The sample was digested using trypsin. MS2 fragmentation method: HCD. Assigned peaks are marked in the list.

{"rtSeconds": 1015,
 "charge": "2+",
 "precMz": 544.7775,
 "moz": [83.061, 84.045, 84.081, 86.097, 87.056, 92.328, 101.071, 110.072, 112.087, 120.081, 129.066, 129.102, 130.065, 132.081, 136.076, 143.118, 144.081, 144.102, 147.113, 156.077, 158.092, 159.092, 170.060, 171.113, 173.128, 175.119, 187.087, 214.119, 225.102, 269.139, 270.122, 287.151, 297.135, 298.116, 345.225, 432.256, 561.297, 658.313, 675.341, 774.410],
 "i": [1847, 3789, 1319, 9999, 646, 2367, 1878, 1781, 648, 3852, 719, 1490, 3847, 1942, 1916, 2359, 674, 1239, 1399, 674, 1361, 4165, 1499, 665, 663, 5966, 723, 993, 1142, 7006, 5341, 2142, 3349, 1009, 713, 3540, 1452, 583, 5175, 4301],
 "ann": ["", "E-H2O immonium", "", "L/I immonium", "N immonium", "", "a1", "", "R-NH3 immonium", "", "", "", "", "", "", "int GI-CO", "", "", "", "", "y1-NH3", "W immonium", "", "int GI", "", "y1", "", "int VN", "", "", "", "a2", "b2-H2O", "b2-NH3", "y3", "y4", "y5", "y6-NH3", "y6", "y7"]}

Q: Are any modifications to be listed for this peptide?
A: Modifications to report: none.

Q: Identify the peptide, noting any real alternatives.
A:
  QWVNESGIR - 99%

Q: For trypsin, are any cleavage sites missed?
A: None present.

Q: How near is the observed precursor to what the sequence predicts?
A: Against the calculated m/z of 544.7778, the error is -0.6 ppm.

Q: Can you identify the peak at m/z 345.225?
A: For m/z 345.225, the assignment is y3: the last 3 residues (GIR), charge 1+.

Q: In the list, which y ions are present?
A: y1, y3, y4, y5, y6 and y7.